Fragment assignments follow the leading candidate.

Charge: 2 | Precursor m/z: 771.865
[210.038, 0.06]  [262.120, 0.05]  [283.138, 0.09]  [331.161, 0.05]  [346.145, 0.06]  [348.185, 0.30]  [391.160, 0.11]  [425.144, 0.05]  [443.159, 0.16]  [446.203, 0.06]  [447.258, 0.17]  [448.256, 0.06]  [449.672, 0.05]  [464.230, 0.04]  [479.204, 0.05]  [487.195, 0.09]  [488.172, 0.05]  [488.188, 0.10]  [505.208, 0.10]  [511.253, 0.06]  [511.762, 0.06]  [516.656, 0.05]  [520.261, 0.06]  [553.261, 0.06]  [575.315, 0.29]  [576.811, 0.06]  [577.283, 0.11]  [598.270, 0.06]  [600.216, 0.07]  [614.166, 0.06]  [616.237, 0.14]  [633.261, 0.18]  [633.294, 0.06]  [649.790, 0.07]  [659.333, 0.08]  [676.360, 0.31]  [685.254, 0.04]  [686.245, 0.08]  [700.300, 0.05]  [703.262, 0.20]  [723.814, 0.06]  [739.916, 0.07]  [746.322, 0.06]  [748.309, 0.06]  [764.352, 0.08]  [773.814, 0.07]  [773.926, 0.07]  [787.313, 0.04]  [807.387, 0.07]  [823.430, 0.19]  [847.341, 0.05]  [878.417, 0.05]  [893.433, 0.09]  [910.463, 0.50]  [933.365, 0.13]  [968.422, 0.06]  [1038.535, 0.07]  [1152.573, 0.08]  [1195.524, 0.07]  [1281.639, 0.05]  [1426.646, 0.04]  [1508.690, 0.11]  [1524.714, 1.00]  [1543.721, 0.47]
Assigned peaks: 910.463 -> y8+, 676.360 -> y6+, 348.185 -> y3+, 575.315 -> y5+, 703.262 -> b6-NH3+, 823.430 -> y7+, 633.261 -> b5+, 447.258 -> y4+, 616.237 -> b5-NH3+, 391.160 -> b3+, 505.208 -> b4+, 893.433 -> y8-NH3+, 487.195 -> b4-H2O+, 1152.573 -> y10+, 659.333 -> y6-NH3+, 1038.535 -> y9+, 1195.524 -> b10+, 511.253 -> y9-NH3++, 968.422 -> b8+, 488.172 -> b4-NH3+, 262.120 -> int FN, 1281.639 -> y11-H2O+, 331.161 -> y3-NH3+
Candidate: QDFNQSFTQVSNK (0.99)
Chemical formula: C66H99N19O24 | Calculated mass: 1541.7110 Da | Backbone bonds with an ion: 8 of 12 | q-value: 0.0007 | Measured neutral mass: 1541.715 Da | Termini: one end was not made by the enzyme

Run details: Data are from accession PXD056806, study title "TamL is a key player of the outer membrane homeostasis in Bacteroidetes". Organism of origin: Flavobacterium johnsoniae. Recorded for this sample: medium: CYE medium. Peptides were generated by digestion with trypsin. The instrument was timsTOF Pro.